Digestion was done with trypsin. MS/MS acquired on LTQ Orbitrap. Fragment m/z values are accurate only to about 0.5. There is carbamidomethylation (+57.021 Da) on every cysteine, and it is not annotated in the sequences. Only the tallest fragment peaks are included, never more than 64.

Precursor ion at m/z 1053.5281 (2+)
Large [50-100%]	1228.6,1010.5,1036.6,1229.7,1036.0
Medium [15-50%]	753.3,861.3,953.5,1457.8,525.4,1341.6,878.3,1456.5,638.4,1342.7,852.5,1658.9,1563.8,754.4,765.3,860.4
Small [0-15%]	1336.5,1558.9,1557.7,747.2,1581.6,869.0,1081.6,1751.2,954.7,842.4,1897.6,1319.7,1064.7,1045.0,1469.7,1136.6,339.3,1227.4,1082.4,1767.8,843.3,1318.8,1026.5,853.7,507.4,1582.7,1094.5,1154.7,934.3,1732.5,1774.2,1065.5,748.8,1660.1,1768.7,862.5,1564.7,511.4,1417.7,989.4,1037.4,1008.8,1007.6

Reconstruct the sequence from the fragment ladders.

Since the precursor at m/z 1053.5281 has charge 2+, its neutral mass is 2105.042 Da.

y-ion series, C-terminus onward, starting at 19.018 (water plus a proton):
y ion 339.3: +320.3 = perhaps C(+57.02) + C(+57.02)
y ion 525.4: +186.1 = W
y ion 638.4: +113.0 = L/I
y ion 753.3: +114.9 = D
y ion 852.5: +99.2 = V
y ion 953.5: +101.0 = T
y ion 1081.6: +128.1 = K/Q
y ion 1228.6: +147.0 = F
y ion 1341.6: +113.0 = L/I
y ion 1456.5: +114.9 = D
y ion 1557.7: +101.2 = T
y ion 1658.9: +101.2 = T
Between the last y ion and the whole peptide (MH+): 447.1 = an unread stretch

Beginning at a proton (1.007), read the b ions from the N-terminus:
b ion 765.3: +764.3 = an unread stretch
b ion 878.3: +113.0 = L/I
b ion 1581.6: +703.3 = an unread stretch
b ion 1767.8: +186.2 = W
MH+ minus water minus the last b ion: 320.2 = perhaps C(+57.02) + C(+57.02)

From these steps alone: [447.1]TTDLF(K/Q)TVDLW[320.3]. L = Leu or Ile.

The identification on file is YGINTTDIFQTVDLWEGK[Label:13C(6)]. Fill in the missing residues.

- YGIN: calculated 447.212, observed 447.1
- EGK[Label:13C(6)]: calculated 320.179, observed 320.3
The whole peptide comes to 2105.041 Da, against 2105.042 measured.

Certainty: very strong
Peak assignments:
339.3,y3
525.4,y4
638.4,y5
747.2,b7-H2O
753.3,y6
754.4,y6 isotope
765.3,b7
852.5,y7
853.7,y7 isotope
860.4,b8-H2O
861.3,b8-NH3
862.5,b8-NH3 isotope
878.3,b8
953.5,y8
954.7,y8 isotope
1007.6,b9-H2O
1081.6,y9
1082.4,y9 isotope
1228.6,y10
1229.7,y10 isotope
1336.5,b12-NH3
1341.6,y11
1342.7,y11 isotope
1456.5,y12
1557.7,y13
1563.8,b14-H2O
1581.6,b14
1582.7,b14 isotope
1658.9,y14
1767.8,b15
1768.7,b15 isotope